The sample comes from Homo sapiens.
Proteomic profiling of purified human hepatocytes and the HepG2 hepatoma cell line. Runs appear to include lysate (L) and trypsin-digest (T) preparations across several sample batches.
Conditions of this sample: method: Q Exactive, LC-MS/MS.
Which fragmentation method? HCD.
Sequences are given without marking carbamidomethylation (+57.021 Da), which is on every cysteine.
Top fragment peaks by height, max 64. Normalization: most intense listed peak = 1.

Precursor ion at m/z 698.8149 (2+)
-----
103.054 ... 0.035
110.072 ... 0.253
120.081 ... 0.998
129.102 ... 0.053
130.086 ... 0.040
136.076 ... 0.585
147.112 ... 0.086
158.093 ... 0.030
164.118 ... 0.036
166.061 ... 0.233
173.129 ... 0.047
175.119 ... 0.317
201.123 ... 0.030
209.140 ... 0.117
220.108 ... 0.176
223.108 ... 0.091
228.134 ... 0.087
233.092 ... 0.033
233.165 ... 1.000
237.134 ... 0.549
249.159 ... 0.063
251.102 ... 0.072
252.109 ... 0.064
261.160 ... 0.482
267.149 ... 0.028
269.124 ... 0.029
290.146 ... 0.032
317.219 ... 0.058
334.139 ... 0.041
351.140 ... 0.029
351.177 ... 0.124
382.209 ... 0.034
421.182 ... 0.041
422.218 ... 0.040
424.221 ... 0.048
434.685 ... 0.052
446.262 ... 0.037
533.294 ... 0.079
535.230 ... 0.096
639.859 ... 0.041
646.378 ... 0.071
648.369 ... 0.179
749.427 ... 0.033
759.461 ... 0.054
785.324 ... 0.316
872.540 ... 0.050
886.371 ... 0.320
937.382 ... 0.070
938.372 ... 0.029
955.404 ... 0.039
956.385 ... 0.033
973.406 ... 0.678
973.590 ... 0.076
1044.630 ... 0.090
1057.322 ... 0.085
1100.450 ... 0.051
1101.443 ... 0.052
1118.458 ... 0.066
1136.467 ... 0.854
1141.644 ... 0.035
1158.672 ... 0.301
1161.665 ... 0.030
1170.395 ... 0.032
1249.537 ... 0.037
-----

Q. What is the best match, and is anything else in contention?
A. {"FLYSTSYNMDR": "99%"}

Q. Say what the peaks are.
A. y1 (175.119) | y2 (290.146) | y3 (421.182) | y4 (535.230) | y6 (785.324) | y7 (886.371) | y8 (973.406) | y9 (1136.467) | b2 (261.160) | b3 (424.221) | y1-17 (158.093) | y7-18(2+) (434.685) | y8-17 (956.385) | y9-18 (1118.458) | a2 (233.165) | internal YS-28 (223.108) | internal YS-18 (233.092) | internal YS (251.102) | imm F (120.081) | imm Y (136.076)
Looks chimeric with: VHNATLILSEGLK, charge 2, m/z 697.90; its peaks: y1 (147.112) | b2 (237.134) | y3 (317.219) | b3 (351.177) | y4 (446.262) | y5 (533.294) | y6 (646.378) | b7 (749.427) | y7 (759.461) | y8 (872.540) | y9 (973.590) | y10 (1044.630) | y11 (1158.672)